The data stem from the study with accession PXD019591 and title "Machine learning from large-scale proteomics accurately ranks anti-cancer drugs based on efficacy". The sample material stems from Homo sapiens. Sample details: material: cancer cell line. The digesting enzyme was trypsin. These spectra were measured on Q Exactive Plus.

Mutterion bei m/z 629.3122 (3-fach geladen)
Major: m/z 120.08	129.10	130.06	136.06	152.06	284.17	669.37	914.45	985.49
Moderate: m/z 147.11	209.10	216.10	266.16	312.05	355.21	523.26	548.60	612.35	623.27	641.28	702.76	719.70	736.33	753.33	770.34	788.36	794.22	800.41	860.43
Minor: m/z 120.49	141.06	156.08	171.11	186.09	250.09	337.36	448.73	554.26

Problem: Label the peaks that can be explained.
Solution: 120.08 F immonium, 129.10 y1-H2O, 147.11 y1, 171.11 a2, 186.09 int AN, 209.10 int AH, 216.10 int GGT, 266.16 y2-H2O, 284.17 y2, 355.21 y3, 448.73 y9-H2O^2, 554.26 b6, 612.35 y6, 623.27 b7-H2O, 641.28 b7, 669.37 y7, 770.34 b8-H2O, 788.36 b8, 800.41 y8, 914.45 y9, 985.49 y10

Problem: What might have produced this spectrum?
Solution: PTGPSNSFLANMGGTVAHK
Confidence in the match: very strong

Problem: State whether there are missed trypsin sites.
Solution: It has none.

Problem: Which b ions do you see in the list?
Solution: b6, b7 and b8.

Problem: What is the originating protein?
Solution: Splicing factor 45 (RBM17, Q96I25), residues 223 to 241.

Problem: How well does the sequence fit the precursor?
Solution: Error in ppm: -0.2 (calculated m/z 629.3124).